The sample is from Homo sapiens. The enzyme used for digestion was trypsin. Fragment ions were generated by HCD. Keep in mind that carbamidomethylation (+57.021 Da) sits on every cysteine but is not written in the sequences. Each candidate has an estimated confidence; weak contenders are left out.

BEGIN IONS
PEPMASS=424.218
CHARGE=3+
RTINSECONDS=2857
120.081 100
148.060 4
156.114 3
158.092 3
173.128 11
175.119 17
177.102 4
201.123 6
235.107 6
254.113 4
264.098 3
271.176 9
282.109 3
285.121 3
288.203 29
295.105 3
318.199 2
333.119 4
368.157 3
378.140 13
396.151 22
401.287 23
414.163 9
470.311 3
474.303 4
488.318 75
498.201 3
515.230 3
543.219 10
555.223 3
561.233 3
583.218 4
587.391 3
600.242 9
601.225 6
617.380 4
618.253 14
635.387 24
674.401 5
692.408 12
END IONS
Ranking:
1) ETSNFGFSLLR [99%]
Modified residues: none; Protein: Protein Z-dependent protease inhibitor (SERPINA10, Q9UK55); Organism: Homo sapiens; Order taken from the database: E1-F5
What each peak is: 120.081 (imm(F)) | 158.092 (y1-NH3) | 173.128 (int(SL-CO)) | 175.119 (y1) | 201.123 (int(SL)) | 235.107 (int(FS)) | 271.176 (y2-NH3) | 288.203 (y2) | 318.199 (y5++) | 401.287 (y3) | 414.163 (b4-H2O) | 470.311 (y4-H2O) | 488.318 (y4) | 561.233 (b5-H2O) | 617.380 (y5-H2O) | 618.253 (b6-H2O) | 635.387 (y5) | 674.401 (y6-H2O) | 692.408 (y6)